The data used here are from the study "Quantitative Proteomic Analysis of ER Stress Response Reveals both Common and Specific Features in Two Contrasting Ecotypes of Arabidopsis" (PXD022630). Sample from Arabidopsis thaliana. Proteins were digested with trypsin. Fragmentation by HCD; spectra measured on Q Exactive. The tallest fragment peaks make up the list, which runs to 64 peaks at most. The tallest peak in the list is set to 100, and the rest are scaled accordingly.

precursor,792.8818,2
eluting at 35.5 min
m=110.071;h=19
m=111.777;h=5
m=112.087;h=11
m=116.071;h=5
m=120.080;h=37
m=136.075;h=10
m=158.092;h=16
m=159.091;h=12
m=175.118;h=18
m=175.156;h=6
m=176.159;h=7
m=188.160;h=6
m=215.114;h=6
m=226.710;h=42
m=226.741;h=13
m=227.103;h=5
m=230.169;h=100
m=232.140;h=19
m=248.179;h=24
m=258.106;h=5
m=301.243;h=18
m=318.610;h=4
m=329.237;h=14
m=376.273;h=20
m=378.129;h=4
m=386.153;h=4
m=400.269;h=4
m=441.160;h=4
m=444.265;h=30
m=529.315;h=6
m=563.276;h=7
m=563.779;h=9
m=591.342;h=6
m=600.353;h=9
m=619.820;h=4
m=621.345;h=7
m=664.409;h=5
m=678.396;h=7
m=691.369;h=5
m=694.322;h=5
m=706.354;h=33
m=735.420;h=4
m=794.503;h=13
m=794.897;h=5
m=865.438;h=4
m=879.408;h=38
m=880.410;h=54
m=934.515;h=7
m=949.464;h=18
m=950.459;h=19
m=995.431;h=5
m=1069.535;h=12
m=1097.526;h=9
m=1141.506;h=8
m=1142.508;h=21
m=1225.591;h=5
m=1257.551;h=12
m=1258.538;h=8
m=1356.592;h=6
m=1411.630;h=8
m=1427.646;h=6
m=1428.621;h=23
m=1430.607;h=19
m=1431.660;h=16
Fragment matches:
m/z 175.118: y1 +R
m/z 232.140: y2 +G
m/z 879.408: y7
m/z 1141.506: y9 +FD
m/z 329.237: b1 +[TMT6plex]-V
m/z 444.265: b2 +D
m/z 706.354: b4 +FD
m/z 949.464: b6 +WG
m/z 158.092: y1-NH3
m/z 215.114: y2-NH3
m/z 301.243: a1
m/z 378.129: int DFD
m/z 112.087: R-NH3 immonium
m/z 120.080: F immonium
m/z 159.091: W immonium
m/z 230.169: tag ion
m/z 950.459: b6 M+1
Possible sequences:
1) [TMT6plex]-VDFDWGFQEGR (very strong)
PTMs: a TMT 6/10/11-plex tag on the N-terminus
Intensity explained: 45%
Bonds covered: 6 of 10
Observed mass: 1583.749 Da